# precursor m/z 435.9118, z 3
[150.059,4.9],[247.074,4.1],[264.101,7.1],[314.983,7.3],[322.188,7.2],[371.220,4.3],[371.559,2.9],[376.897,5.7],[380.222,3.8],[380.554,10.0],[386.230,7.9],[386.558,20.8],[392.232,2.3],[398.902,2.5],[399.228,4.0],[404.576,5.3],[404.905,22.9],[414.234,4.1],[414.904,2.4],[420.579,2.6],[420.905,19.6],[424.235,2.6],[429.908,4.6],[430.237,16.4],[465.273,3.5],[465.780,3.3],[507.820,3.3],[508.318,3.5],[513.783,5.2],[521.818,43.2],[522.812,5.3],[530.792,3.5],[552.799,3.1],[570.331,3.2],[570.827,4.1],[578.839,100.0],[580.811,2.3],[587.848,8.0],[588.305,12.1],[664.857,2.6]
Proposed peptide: GRFGRKGVAINM
Match probability: 90%
Modifications: none
Chemical formula: C56H96N20O14S
Matched intensity: 52%
Bonds covered: 4 of 11
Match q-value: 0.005
From protein: Eukaryotic initiation factor 4A-I (EIF4A1, P60842)
Taxon: Homo sapiens
Neutral mass: 1304.714 Da
Order not fixed by the main ion series: G1-G7, V8-A9
Fragment matches:
150.059  y1
247.074  y2-NH3
264.101  y2
371.220  b7-H2O++
380.222  b7++
429.908  p-H2O+++
430.237  p-NH3+++
465.273  b9++
521.818  b10++
570.331  b11-NH3++
570.827  b11-NH3++ isotope
578.839  b11++

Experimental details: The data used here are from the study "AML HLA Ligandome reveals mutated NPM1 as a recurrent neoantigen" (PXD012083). The sample was taken from Homo sapiens. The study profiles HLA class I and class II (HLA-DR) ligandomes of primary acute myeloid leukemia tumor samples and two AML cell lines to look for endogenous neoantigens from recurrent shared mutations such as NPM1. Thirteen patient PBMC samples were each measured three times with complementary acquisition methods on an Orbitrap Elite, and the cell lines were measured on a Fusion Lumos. Recorded for this sample: material: peripheral blood mononuclear cells; clinical group: acute myeloid leukemia; extract: HLA-bound peptides (immunoprecipitation). Digestion: none; peptides measured without protease treatment. The experiment used CID for fragmentation.